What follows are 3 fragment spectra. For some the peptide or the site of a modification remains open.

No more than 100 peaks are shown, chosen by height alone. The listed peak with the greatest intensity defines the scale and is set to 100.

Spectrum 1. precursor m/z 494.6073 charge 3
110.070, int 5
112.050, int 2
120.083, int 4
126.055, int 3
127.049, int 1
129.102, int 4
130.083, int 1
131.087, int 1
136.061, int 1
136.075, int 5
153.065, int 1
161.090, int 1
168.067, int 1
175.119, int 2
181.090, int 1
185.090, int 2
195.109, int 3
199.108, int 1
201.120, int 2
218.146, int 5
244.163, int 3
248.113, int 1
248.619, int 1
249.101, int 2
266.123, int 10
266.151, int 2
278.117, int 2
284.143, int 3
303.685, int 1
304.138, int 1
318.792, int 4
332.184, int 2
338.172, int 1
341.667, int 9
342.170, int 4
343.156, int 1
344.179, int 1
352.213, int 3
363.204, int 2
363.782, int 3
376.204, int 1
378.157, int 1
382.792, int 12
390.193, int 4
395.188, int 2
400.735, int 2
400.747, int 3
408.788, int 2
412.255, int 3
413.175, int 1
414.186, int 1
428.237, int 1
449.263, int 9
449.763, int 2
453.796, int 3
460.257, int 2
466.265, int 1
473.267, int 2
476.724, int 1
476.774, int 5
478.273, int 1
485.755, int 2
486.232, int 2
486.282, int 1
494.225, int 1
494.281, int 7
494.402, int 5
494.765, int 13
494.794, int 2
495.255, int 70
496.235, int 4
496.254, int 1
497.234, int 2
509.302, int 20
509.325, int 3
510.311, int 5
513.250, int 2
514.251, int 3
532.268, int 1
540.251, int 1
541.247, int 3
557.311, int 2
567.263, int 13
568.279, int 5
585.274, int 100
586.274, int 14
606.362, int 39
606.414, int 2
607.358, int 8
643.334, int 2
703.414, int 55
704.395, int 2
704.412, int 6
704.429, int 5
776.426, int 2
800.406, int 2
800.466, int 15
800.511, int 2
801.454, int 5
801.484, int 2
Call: HQFTAPPPPPPAPK - confident
PTMs: none
Calculated mass: 1480.7827 Da
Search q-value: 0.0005
What each peak is: immonium H 110.070; immonium F 120.083; y1-18 129.102; y2 244.163; b2-18 248.113; b4-18^2+ 248.619; b2-17 249.101; b2 266.123; internal APP 266.151; y6^2+ 303.685; b6^2+ 341.667; b6^2+ isotope 342.170; y7^2+ 352.213; internal APPP 363.204; b7^2+ 390.193; b3-18 395.188; y8^2+ 400.735; y4 412.255; y9^2+ 449.263; y9^2+ isotope 449.763; internal PPPPA 460.257; b4-18 496.235; b4-18 isotope 497.234; y5 509.302; internal PPPPPA 557.311; b5-18 567.263; b5 585.274; b5 isotope 586.274; y6 606.362; y7 703.414; y7 isotope 704.412; y8 800.466

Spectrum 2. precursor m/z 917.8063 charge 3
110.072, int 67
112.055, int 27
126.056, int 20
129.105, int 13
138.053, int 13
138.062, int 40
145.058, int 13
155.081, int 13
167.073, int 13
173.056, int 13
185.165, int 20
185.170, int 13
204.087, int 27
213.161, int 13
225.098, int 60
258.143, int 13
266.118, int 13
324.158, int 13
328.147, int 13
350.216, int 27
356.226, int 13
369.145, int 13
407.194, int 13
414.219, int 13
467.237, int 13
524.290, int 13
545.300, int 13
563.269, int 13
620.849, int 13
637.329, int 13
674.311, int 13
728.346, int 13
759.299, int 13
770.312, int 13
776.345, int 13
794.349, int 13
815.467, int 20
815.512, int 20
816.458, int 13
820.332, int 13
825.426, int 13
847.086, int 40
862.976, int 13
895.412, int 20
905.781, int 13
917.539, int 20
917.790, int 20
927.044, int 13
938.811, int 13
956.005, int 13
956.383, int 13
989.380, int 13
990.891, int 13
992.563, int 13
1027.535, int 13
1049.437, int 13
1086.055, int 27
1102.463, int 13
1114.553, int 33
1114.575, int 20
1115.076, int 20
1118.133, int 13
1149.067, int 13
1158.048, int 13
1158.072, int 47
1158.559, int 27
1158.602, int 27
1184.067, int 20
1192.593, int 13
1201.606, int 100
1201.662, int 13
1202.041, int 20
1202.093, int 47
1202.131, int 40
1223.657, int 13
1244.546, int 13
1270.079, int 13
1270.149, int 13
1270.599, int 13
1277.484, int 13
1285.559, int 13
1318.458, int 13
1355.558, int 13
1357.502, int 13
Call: LVHSSGPYGENIAWGRPDLSGVNAVR - fairly confident
PTMs: none
Calculated mass: 2750.3889 Da
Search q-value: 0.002
What each peak is: immonium H 110.072; a2 185.165; b2 213.161; b3 350.216; b5 524.290; y12^2+ 620.849; y8 815.467; y24^3+ 847.086; y16^2+ 862.976; y18^2+ 956.005; y10 1027.535; y20^2+ 1086.055; y21^2+ 1114.553; y22-18^2+ 1149.067; y22^2+ 1158.072; y23-18^2+ 1192.593; y23^2+ 1201.606; y12-17 1223.657; y24^2+ 1270.149

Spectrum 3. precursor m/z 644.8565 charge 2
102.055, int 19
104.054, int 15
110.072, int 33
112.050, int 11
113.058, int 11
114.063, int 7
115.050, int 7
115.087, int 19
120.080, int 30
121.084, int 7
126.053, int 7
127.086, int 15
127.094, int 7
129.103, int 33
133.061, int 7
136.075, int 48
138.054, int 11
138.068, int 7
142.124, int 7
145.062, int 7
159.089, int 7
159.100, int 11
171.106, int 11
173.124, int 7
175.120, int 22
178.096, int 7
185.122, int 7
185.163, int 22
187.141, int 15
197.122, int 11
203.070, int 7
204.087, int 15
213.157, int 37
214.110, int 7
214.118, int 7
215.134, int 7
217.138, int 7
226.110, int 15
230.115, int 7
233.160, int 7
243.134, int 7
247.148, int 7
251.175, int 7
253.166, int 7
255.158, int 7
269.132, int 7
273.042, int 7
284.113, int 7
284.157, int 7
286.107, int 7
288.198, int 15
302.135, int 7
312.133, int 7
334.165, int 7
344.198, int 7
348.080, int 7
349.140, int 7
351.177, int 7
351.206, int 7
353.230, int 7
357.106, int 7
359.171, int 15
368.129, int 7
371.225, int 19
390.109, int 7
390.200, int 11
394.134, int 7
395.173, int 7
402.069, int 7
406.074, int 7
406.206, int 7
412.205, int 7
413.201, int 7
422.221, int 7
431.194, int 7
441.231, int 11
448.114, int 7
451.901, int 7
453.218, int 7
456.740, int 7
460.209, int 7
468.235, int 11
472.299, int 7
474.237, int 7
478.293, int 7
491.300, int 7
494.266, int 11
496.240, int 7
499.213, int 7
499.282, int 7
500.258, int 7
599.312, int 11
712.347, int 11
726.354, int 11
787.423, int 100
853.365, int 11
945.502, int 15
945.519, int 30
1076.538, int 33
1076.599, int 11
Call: VLMSAPLSSDLR - tentative
What each peak is: immonium M 104.054; y1 175.120; a2 185.163; b2 213.157; y2 288.198; b3 344.198; b6 599.312; y7 787.423; y9 945.502; y10 1076.538

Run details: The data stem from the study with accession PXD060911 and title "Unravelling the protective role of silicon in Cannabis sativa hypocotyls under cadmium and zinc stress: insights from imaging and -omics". The sample material stems from Cannabis sativa. The enzyme used for digestion was trypsin. Peptides were fragmented with CID and the spectra were recorded on TripleTOF 6600.